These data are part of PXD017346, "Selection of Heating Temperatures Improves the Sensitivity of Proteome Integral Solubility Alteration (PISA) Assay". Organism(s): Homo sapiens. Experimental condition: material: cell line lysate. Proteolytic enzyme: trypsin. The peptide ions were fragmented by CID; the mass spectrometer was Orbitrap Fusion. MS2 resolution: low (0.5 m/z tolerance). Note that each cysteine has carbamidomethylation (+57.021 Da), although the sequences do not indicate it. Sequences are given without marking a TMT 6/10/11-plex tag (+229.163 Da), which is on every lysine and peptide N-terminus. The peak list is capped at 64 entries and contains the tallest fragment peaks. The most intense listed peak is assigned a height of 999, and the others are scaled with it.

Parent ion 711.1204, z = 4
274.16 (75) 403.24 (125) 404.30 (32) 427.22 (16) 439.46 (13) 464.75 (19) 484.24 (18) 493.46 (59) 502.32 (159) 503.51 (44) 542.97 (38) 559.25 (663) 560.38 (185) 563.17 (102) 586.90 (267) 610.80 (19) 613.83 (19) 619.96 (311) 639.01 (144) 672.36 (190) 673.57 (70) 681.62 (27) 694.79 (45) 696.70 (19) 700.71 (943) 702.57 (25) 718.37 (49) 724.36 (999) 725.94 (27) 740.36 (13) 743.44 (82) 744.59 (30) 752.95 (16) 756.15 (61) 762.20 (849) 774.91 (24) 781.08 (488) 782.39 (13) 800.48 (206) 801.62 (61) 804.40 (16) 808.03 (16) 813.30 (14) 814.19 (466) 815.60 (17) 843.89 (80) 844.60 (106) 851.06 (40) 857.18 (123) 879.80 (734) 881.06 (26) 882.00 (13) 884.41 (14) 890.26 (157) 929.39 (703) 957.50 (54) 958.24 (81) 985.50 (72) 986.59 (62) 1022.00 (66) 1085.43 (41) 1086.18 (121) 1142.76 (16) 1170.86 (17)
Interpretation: VGQILHPEECMYAVGQGALGVEVR
How sure: 0.99
Modified residues: only the fixed ones
Chemical formula: C121[13C]4H202N33[15N]O37S2
Precursor error: +0.3 ppm
Explained intensity: 47%
Bond coverage: 11 of 23
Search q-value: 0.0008
Source protein: Porphobilinogen deaminase (HMBS, P08397)
Location: 202-225
Taxon: Homo sapiens
Precursor neutral mass: 2840.452 Da
Ions assigned: 274.16 = y2, 403.24 = y3, 404.30 = y3 13C, 493.46 = y10(2+), 502.32 = y4, 503.51 = y4 13C, 542.97 = y11(2+), 559.25 = y5, 560.38 = y5 13C, 672.36 = y6, 743.44 = y7, 744.59 = y7 13C, 762.20 = b11(2+), 800.48 = y8, 801.62 = y8 13C, 843.89 = b12(2+), 879.80 = b13(2+), 929.39 = b14(2+), 985.50 = y10, 1022.00 = b16(2+), 1085.43 = b18(2+)